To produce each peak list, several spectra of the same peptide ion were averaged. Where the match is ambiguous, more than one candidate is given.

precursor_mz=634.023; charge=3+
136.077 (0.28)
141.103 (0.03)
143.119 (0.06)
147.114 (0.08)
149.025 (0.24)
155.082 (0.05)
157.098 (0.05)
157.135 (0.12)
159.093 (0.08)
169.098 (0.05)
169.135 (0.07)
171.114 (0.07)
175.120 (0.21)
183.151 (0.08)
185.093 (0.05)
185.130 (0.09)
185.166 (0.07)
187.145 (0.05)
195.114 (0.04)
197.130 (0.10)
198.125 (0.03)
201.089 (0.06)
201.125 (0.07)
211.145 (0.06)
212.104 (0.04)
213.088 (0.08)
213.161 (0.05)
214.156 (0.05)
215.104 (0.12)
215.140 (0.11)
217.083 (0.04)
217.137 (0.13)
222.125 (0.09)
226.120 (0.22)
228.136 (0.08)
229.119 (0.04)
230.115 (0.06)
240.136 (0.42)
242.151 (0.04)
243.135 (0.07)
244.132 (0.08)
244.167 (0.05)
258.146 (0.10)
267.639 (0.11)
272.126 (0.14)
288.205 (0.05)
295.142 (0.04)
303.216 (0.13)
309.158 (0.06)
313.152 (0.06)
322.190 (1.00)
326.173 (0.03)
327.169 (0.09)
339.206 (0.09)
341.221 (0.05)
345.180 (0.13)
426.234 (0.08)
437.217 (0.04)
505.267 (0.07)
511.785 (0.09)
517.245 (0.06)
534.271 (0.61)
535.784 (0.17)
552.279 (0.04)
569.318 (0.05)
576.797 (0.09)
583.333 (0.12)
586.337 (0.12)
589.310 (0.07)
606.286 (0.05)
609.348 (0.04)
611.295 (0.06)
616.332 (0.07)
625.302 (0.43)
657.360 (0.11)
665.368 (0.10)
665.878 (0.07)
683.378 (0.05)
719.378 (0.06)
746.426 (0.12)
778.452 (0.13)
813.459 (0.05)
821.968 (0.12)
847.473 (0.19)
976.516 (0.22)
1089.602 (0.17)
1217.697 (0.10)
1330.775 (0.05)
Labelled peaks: SP-28 internal (157.098) | VP-28 internal (169.135) | y(1) (175.120) | SP internal (185.093) | LV-28 internal (185.166) | TL-28 internal (187.145) | VP internal (197.130) | PQ-28 internal (198.125) | PD internal (213.088) | LV internal (213.161) | QI-28 internal (214.156) | TL internal (215.140) | PQ internal (226.120) | b(2)-18 (240.136) | QI internal (242.151) | IE internal (243.135) | b(2) (258.146) | y(4)(2+) (267.639) | SPQ-18 internal (295.142) | SPQ internal (313.152) | y(2) (322.190) | b(3)-18 (327.169) | PQI internal (339.206) | b(3) (345.180) | SPQI internal (426.234) | y(3) (437.217) | y(4)-17 (517.245) | y(4) (534.271) | b(5)-18 (552.279) | b(10)-17(2+) (569.318) | y(10)(2+) (609.348) | b(6)-18 (665.368) | b(6) (683.378) | y(6) (746.426) | y(13)(2+) (778.452) | y(14)-17(2+) (813.459) | y(14)(2+) (821.968) | y(7) (847.473) | y(8) (976.516) | y(9) (1089.602) | y(10) (1217.697) | y(11) (1330.775)
Candidates:
  EKSPQIKIETLVPDFR (very strong, 99%)
Modifications: none
Matched intensity: 57%
Bonds covered: 12 of 15
Organism: Escherichia coli

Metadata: Biological source: Escherichia coli. Tandem mass spectra were obtained by HCD.